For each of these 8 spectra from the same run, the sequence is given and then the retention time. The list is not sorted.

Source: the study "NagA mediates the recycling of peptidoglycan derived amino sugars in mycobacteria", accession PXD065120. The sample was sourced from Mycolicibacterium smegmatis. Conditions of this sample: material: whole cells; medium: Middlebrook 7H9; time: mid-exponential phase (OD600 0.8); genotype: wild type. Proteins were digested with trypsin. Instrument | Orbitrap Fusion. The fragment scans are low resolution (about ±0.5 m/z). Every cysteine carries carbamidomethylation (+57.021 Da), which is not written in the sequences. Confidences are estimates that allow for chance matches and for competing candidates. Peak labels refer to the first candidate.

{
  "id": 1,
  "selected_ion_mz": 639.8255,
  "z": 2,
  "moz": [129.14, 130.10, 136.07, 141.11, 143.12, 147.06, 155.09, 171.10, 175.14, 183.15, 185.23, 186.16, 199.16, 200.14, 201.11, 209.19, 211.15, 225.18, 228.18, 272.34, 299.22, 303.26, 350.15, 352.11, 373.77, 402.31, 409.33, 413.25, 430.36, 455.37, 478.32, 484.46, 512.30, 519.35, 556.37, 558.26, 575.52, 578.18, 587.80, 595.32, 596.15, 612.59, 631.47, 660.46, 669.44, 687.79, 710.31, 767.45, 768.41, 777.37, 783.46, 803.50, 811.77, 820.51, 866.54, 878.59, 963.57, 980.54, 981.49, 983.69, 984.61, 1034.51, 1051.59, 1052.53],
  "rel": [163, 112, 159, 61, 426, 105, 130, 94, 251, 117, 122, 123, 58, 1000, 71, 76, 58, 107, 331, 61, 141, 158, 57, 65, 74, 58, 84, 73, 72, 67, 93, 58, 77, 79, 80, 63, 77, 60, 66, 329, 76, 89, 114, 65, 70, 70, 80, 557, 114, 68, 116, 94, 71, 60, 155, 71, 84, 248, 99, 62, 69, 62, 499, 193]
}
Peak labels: Y immonium = 136.07; y1 = 175.14; a2 = 200.14; b2-NH3 = 211.15; b2 = 228.18; b3 = 299.22; y3 = 409.33; b4 = 413.25; a5 = 484.46; b5 = 512.30; y5 = 595.32; y5 M+1 = 596.15; y6 = 710.31; y7 = 767.45; y7 M+1 = 768.41; y8 = 866.54; y9-NH3 = 963.57; y9 = 980.54; y9 M+1 = 981.49; y10-NH3 = 1034.51; y10 = 1051.59; y10 M+1 = 1052.53
Proposed peptide: NIANVGDSVAYR 0.99
Recorded at 41.5 min

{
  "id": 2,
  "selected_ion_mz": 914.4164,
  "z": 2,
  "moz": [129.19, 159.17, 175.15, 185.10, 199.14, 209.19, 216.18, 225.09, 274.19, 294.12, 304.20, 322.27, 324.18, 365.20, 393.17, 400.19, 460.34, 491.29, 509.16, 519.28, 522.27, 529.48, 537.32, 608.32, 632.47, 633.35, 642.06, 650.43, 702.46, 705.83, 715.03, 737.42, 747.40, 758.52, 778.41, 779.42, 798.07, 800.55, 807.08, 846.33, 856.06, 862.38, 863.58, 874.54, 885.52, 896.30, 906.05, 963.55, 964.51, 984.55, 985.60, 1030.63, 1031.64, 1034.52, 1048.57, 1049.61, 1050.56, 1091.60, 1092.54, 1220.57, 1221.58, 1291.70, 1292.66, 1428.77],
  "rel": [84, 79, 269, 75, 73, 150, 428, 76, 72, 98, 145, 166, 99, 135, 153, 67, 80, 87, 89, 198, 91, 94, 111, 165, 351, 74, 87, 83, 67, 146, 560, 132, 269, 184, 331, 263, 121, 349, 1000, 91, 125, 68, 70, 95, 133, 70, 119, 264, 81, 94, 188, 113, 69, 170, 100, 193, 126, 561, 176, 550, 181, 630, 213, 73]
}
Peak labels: W immonium = 159.17; y1 = 175.15; b2-NH3 = 199.14; b2 = 216.18; y2 = 274.19; b4 = 400.19; y3 = 460.34; b5-H2O = 519.28; b5 = 537.32; b6 = 608.32; y5 = 632.47; y5 M+1 = 633.35; y13-H2O^2 = 705.83; y13^2 = 715.03; b7 = 737.42; y6 = 747.40; y14^2 = 758.52; y15-H2O^2 = 798.07; y15^2 = 807.08; y7 = 862.38; y8 = 963.55; y8 M+1 = 964.51; y9 = 1034.52; y10 = 1091.60; y10 M+1 = 1092.54; y11 = 1220.57; y11 M+1 = 1221.58; y12 = 1291.70; y12 M+1 = 1292.66; y13 = 1428.77
Proposed peptide: TNPSHAEGATDDATWVR 0.99
Recorded at 29.8 min

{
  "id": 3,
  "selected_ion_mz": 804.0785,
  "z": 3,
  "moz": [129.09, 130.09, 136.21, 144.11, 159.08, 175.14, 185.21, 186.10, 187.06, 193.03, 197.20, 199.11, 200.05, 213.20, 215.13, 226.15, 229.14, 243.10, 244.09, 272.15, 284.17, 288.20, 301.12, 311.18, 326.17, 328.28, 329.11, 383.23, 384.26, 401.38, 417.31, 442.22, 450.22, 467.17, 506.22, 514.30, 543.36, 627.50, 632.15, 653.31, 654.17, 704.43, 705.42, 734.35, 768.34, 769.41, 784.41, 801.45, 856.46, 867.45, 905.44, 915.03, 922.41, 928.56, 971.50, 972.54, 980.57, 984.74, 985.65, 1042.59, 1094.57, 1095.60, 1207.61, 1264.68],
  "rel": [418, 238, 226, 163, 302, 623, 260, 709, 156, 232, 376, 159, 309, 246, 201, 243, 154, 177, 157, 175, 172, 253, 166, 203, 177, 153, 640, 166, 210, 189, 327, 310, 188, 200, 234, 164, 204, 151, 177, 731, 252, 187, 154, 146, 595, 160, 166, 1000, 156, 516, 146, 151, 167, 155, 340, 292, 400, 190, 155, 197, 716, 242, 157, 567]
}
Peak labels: b1 = 144.11; y1 = 175.14; b2 = 215.13; y2 = 288.20; a3 = 301.12; b3-H2O = 311.18; b3 = 329.11; y7^2 = 401.38; y3 = 417.31; b4 = 442.22; y4-H2O = 514.30; b5 = 543.36; y6 = 704.43; y7-NH3 = 784.41; y7 = 801.45; y9 = 971.50; y10 = 1042.59; b10-H2O = 1094.57
Proposed peptide: (+42.01)-TANITTDKPQGAGAAGLPTADELR 0.99
Recorded at 67.3 min

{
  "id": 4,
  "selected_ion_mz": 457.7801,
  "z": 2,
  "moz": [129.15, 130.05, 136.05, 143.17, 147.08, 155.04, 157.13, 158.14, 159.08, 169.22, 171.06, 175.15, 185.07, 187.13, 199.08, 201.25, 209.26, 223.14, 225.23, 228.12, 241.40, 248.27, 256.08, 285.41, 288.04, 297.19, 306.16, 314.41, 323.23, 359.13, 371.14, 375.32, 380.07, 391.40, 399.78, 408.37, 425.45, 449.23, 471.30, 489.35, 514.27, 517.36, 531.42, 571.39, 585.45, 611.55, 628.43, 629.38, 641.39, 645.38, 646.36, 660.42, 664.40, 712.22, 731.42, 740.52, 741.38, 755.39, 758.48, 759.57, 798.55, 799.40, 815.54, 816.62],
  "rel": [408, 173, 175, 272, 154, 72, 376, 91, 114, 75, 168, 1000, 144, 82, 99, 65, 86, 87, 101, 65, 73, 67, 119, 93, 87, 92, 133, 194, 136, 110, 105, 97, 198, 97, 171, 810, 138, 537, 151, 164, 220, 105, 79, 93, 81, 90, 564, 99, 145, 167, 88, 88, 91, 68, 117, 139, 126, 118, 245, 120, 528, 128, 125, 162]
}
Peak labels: a2 = 129.15; b2 = 157.13; y1 = 175.15; y5^2 = 323.23; y7^2 = 408.37; prec-H2O^2 = 449.23; b5 = 471.30; y4 = 531.42; y5 = 645.38; y5 M+1 = 646.36; b7 or y6-H2O = 740.52; y6 = 758.48; y6 M+1 = 759.57; y7 = 815.54
Proposed peptide: VGINSIRR 0.99
Recorded at 24.7 min

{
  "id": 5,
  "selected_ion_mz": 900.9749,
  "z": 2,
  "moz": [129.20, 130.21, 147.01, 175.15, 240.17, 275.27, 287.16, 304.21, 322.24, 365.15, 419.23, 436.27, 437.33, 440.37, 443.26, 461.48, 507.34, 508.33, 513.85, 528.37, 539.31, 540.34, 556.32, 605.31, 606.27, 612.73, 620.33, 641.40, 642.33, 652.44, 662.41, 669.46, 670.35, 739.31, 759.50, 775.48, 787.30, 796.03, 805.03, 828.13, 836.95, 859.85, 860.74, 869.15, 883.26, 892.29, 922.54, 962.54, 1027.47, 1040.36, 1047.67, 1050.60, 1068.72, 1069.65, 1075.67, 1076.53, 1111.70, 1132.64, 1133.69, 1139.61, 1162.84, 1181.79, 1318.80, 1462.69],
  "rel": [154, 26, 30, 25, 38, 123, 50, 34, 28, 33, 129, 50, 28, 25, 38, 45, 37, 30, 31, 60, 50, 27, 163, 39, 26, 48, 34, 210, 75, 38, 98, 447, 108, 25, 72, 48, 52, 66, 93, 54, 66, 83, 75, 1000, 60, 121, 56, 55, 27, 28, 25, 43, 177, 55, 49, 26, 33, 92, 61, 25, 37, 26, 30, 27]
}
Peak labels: y1-H2O = 129.20; y2 = 275.27; b2-NH3 = 287.16; b2 = 304.21; b3 = 419.23; y4-H2O = 443.26; a4 = 528.37; b4-NH3 = 539.31; b4 = 556.32; y6 = 605.31; a5 = 641.40; b5-NH3 = 652.44; y7 = 662.41; b5 = 669.46; b5 M+1 = 670.35; y8 = 775.48; prec-H2O^2 = 892.29; y9 = 922.54; a9 = 1111.70; y11 = 1132.64; y11 M+1 = 1133.69; b9 = 1139.61
Proposed peptide: FRDHIPLM(+15.99)IGGSGEKK 0.99
Recorded at 31.0 min

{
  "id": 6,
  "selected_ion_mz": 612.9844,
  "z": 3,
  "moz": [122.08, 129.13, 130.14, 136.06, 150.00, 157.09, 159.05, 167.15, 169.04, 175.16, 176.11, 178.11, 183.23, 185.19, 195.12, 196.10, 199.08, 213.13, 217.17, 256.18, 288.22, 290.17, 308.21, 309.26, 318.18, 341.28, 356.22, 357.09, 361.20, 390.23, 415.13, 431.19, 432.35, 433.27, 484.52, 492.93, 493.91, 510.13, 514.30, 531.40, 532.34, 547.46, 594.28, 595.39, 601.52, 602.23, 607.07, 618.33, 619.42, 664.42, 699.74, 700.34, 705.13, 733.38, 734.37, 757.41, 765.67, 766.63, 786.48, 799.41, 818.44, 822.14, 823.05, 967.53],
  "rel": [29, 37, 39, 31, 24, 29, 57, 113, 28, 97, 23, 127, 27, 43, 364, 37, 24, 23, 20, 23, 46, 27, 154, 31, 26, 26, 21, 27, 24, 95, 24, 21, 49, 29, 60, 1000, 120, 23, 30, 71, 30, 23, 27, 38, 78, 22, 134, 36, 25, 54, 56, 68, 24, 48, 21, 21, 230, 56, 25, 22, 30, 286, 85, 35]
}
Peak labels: a2 = 167.15; y1 = 175.16; b2-NH3 = 178.11; b2 = 195.12; b3-H2O = 290.17; b3 = 308.21; y3 = 390.23; y8^2 = 492.93; y5 = 618.33; y11^2 = 664.42; y13^2 = 765.67; y14^2 = 822.14
Proposed peptide: GHLMADIDPLRLDNTR 0.99
Recorded at 59.3 min

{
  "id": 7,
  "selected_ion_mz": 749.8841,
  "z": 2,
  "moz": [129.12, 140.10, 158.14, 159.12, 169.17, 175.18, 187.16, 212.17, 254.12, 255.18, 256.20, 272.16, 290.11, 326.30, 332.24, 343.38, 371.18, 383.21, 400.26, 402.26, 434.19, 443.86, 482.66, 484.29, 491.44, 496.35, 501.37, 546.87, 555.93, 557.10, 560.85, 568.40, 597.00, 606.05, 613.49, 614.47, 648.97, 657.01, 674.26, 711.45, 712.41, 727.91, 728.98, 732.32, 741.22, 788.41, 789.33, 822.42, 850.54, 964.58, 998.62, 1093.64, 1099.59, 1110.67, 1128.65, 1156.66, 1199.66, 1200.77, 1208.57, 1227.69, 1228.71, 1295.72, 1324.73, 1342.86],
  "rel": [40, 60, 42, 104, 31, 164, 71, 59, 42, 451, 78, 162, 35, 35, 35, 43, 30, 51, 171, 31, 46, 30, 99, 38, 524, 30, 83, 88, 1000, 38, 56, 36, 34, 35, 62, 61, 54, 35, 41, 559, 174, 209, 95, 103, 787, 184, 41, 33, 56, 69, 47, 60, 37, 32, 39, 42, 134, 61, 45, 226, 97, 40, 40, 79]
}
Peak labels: y1-NH3 = 158.14; a2 = 159.12; b2-H2O = 169.17; y1 = 175.18; b2 = 187.16; y2-H2O = 254.12; y2-NH3 = 255.18; y2 = 272.16; y3-NH3 = 326.30; y3 = 343.38; b4-H2O = 371.18; y4-NH3 = 383.21; y4 = 400.26; y5-NH3 = 484.29; y9^2 = 491.44; y5 = 501.37; y10-H2O^2 = 546.87; y10^2 = 555.93; y11^2 = 613.49; y12^2 = 657.01; y7 = 711.45; y7 M+1 = 712.41; prec-H2O^2 = 741.22; b7 = 788.41; b7 M+1 = 789.33; y8-NH3 = 850.54; y9-NH3 = 964.58; b9 = 998.62; y10-NH3 = 1093.64; b10 = 1099.59; y10 = 1110.67; a11 = 1128.65; b11 = 1156.66; a12 = 1199.66; y11-NH3 = 1208.57; b12 = 1227.69; b12 M+1 = 1228.71; y12-NH3 = 1295.72; b13 = 1324.73
Proposed peptide: VSSDENRPLTGAPR 0.99
Recorded at 22.9 min

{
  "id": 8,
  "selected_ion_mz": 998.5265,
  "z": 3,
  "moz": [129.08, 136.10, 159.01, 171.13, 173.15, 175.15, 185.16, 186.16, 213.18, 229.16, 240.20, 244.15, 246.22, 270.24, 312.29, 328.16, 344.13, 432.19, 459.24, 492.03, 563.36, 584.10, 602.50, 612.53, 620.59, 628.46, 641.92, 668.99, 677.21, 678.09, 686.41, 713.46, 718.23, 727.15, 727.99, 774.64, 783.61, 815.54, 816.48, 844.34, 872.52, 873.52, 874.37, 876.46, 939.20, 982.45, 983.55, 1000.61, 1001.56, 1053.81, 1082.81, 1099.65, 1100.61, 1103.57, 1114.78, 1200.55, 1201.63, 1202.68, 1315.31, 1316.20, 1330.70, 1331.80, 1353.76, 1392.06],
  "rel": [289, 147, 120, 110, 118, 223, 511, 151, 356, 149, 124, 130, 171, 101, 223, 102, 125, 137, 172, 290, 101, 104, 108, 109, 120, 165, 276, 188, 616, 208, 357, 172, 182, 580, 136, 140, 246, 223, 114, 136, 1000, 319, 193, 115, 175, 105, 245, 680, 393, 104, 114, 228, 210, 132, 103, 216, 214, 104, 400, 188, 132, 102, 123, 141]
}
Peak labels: y3^2 = 173.15; y1 = 175.15; a2 = 185.16; b2 = 213.18; y2-NH3 = 229.16; y2 = 246.22; b3 = 328.16; y4 = 459.24; b13^2 = 641.92; b14^2 = 677.21; y7 = 686.41; b15^2 = 727.15; b16-H2O^2 = 774.64; b16^2 = 783.61; y8 = 815.54; y8 M+1 = 816.48; b9 = 844.34; y9 = 872.52; y9 M+1 = 873.52; b19-H2O^2 = 939.20; y10-NH3 = 983.55; y10 = 1000.61; y10 M+1 = 1001.56; y11 = 1099.65; y12 = 1200.55; b14 = 1353.76
Proposed peptide: VLDDSGSGLNRPAAVIVETVQGEGGLNVAR 0.99
Recorded at 92.0 min